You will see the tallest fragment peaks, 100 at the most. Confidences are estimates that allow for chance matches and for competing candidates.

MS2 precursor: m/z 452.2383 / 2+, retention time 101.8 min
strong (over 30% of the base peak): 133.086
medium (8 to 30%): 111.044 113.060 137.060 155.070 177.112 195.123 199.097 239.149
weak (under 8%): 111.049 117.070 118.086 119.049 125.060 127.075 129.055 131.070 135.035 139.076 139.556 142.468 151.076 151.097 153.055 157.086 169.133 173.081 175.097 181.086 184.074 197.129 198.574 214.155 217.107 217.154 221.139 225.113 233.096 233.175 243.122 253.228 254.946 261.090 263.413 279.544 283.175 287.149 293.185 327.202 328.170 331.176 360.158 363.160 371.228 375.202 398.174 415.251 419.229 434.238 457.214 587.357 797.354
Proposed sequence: MEVPVMVV, 90%
PTMs: none
Precursor error: +1.7 ppm
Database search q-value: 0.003
From protein: Gamma-adducin (ADD3, Q9UEY8)
Position in protein: 622-629
Taxon: Homo sapiens
Measured neutral mass: 902.462 Da
Ions assigned: {"261.090": "b2", "360.158": "b3", "217.154": "y2", "457.214": "b4", "233.096": "a2", "118.086": "y1"}

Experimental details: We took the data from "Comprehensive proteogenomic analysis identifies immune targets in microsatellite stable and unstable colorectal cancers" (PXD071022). The sample originates from Homo sapiens. Recorded for this sample: material: primary tumor tissue (large intestine); clinical group: mucinous adenocarcinoma; extract: HLA class I peptides (W6/32 immunoprecipitation). No protease digestion was performed before the peptides were measured. The instrument in this experiment was Orbitrap Ascend.